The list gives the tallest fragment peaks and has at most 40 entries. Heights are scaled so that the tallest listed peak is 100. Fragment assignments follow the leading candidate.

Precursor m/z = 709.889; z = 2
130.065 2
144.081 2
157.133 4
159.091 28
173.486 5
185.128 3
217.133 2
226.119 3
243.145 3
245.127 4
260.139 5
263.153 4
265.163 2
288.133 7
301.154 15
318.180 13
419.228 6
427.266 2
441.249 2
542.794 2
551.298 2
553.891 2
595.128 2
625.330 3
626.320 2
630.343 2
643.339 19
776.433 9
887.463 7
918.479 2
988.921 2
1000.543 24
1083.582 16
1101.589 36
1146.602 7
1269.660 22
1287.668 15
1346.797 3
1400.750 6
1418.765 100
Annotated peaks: 157.133 a2 | 159.091 immonium W | 185.128 b2 | 217.133 internal-PF-28 | 243.145 internal-NK | 245.127 internal-PF | 260.139 internal-TW-28 | 288.133 internal-TW | 318.180 y2 | 419.228 y3 | 427.266 b4 | 551.298 b10^2 | 625.330 b6-18 | 643.339 b6 | 776.433 y6 | 887.463 b8 | 1000.543 b9 | 1083.582 b10-18 | 1101.589 b10 | 1269.660 b11-18 | 1287.668 b11 | 1418.765 precursor
First choice: ALNKSEPFLTWL
Chance of being right: 99%
Other contenders: none found
Modifications: none
Calculated mass: 1417.7606 Da
Explained intensity: 83%
From protein: WW domain-containing transcription regulator protein 1 (WWTR1, Q9GZV5)
Species: Homo sapiens
Neutral mass: 1417.763 Da
Stretches of unproven order: A1-L2, N3-K4, S5-E6, P7-F8

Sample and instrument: This sample is of Homo sapiens origin. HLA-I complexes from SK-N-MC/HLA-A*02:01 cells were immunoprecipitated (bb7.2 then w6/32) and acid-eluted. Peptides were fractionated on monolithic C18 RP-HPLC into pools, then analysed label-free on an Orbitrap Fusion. Experimental condition: run type: fraction series; strain: SK-N-MC expressing HLA-A*02:01; material: cells; health: Ewing sarcoma; treatment: untreated; extract: HLA class I peptides (bb7.2 immunoprecipitation); fraction: 8. Was there a digestion step? No, the peptides were measured without protease treatment. Instrument = Orbitrap Fusion.